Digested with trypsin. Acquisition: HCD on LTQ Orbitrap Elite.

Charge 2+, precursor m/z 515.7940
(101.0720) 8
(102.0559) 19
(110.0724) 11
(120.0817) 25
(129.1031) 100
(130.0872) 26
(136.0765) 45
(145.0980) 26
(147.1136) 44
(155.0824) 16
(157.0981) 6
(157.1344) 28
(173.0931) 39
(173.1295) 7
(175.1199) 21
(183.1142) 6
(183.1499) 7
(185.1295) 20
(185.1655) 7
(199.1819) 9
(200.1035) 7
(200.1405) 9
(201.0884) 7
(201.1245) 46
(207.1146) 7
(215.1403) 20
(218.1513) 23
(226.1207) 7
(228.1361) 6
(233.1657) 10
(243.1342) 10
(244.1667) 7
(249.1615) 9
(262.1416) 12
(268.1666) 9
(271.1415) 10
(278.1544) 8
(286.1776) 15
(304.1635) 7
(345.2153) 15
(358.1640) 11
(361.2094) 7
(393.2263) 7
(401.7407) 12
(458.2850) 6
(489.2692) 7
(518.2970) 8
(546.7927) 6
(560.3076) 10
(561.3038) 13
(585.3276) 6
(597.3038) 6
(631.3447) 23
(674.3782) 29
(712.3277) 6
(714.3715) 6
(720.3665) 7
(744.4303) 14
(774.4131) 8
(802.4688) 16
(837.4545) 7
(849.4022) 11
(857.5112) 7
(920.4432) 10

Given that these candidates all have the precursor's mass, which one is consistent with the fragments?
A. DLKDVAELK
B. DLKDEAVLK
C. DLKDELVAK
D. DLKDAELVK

C. The b and y ion matches total 5 for A, 5 for B, 7 for C and 5 for D.

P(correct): 0.99
Interpreted peaks:
- 147.1136: y1+
- 218.1513: y2+
- 674.3782: y6+
- 802.4688: y7+
- 401.7407: y7++
- 458.2850: y8++
- 714.3715: b6+
- 129.1031: y1-H2O+
- 130.0872: y1-NH3+
- 200.1405: y2-H2O+
- 393.2263: y7-NH3++
- 201.1245: a2+
- 358.1640: internal DEL
- 102.0559: E immonium
Likely co-fragmented peptide: TALLAAGAVDK, charge 2, m/z 515.31; its peaks: b2+ 173.0931, y2+ 262.1416, b3+ 286.1776, y3+ 361.2094, y5+ 489.2692, y6+ 560.3076, y7+ 631.3447, y8+ 744.4303, y9+ 857.5112